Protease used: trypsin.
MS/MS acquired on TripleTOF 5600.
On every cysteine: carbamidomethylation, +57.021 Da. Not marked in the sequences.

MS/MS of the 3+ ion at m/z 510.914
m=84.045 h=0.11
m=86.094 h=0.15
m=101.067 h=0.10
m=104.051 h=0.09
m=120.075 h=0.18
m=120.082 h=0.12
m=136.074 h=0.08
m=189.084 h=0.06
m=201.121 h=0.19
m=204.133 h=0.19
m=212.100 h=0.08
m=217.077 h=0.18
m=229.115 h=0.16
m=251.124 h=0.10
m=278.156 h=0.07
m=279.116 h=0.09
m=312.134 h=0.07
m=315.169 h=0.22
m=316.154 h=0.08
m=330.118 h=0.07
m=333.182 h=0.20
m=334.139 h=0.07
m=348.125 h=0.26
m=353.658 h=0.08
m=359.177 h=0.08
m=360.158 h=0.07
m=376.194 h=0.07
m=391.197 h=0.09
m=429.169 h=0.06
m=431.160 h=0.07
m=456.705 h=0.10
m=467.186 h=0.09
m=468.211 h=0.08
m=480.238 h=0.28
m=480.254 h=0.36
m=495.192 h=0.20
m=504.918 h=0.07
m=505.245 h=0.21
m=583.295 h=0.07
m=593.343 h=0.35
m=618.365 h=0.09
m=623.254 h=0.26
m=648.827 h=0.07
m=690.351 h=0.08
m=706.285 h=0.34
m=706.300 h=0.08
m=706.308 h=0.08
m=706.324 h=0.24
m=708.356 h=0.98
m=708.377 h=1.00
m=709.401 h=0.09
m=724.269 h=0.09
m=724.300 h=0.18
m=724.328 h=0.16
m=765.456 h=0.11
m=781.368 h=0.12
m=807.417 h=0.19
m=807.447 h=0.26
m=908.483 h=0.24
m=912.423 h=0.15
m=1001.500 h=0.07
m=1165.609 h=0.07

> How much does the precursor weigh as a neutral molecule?
Neutral mass = 3 × (m/z − 1.00728) = 1529.720 Da.

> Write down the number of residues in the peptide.
Residues: 13.

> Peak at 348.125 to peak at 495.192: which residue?
The gap equals 147.067 and corresponds to phenylalanine (F), which has a residue mass of 147.068.

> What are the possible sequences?
TDMFQTVDLFEGK (confident)

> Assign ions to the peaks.
204.133	y2+
333.182	y3+
480.238	y4+
708.356	y6+
807.417	y7+
908.483	y8+
348.125	b3+
495.192	b4+
623.254	b5+
724.300	b6+
315.169	y3-H2O+
316.154	y3-NH3+
690.351	y6-H2O+
1165.609	y10-H2O+
583.295	y10-H2O++
648.827	y11-H2O++
706.324	y12-H2O++
330.118	b3-H2O+
706.285	b6-H2O+
189.084	a2+
251.124	internal-MF-CO
279.116	internal-MF
334.139	internal-FEG
84.045	imm(E-H2O)
86.094	imm(L/I)
104.051	imm(M)
120.082	imm(F)